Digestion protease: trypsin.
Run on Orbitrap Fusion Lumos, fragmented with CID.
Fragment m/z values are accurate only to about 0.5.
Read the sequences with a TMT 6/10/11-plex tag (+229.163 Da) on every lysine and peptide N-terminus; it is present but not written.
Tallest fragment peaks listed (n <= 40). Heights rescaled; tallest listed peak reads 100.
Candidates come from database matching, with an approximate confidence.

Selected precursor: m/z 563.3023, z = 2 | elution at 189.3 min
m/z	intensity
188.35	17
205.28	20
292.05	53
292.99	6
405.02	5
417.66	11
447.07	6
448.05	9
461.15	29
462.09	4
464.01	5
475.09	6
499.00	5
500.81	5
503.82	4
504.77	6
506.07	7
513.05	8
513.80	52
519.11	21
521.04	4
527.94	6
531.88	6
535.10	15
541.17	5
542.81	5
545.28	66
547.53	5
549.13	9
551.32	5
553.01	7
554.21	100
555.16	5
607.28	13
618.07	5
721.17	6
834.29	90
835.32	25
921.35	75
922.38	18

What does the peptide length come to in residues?
8 amino acid residues.

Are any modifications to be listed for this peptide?
No reportable modification.

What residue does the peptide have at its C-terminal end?
Tryptophan, written W.

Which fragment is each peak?
y2+ +SW 292.05
y3+ +L 405.02
y5+ +GG 519.11
y6+ +V 618.07
b3+ +MFV 607.28
b5+ +GG 721.17
b6+ +L 834.29
b7+ +S 921.35
parent-H2O++ 554.21
b6+ 13C 835.32
b7+ 13C 922.38

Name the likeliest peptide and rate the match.
MFVGGLSW
Posterior probability: 99%